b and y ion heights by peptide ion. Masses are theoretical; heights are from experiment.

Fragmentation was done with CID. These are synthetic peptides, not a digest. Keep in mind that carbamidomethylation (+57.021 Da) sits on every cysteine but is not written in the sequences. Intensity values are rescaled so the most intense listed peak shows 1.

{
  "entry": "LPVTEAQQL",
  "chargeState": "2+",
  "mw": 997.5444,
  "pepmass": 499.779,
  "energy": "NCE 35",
  "ions": [[260.160,0.12,"y2+"],[310.213,0.08,"b3+"],[411.260,0.08,"b4+"],[459.256,0.08,"y4+"],[540.303,0.12,"b5+"],[611.340,0.12,"b6+"],[689.346,0.08,"y6+"],[739.398,0.35,"b7+"],[867.457,1.00,"b8+"]]
}

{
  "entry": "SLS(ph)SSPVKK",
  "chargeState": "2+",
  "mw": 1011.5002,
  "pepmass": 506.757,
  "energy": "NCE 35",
  "ions": [[147.113,0.05,"y1+"],[201.123,0.43,"b2+"],[275.208,0.10,"y2+"],[323.200,0.04,"y6++"],[368.122,0.12,"b3+"],[374.276,0.02,"y3+"],[406.699,0.96,"y7++"],[433.705,0.03,"b8++"],[455.154,0.03,"b4+"],[463.241,0.04,"y8++"],[471.329,0.36,"y4+"],[542.186,0.04,"b5+"],[558.361,0.28,"y5+"],[645.393,1.00,"y6+"],[738.307,0.05,"b7+"],[812.391,0.56,"y7+"],[866.402,0.08,"b8+"]]
}

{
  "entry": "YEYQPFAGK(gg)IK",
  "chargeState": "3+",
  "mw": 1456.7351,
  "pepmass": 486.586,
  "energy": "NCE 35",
  "ions": [[147.113,0.01,"y1+"],[251.671,0.02,"y3++"],[260.197,0.05,"y2+"],[280.182,0.04,"y4++"],[293.113,0.22,"b2+"],[315.700,0.17,"y5++"],[437.761,0.43,"y7++"],[456.177,0.04,"b3+"],[502.335,0.07,"y3+"],[559.356,0.69,"y4+"],[583.322,0.34,"y9++"],[584.235,0.48,"b4+"],[599.780,0.04,"b9++"],[630.393,1.00,"y5+"],[647.843,0.05,"y10++"],[656.322,0.03,"b10++"],[681.288,0.41,"b5+"],[777.462,0.04,"y6+"],[828.356,0.16,"b6+"],[874.515,0.09,"y7+"],[899.393,0.02,"b7+"]]
}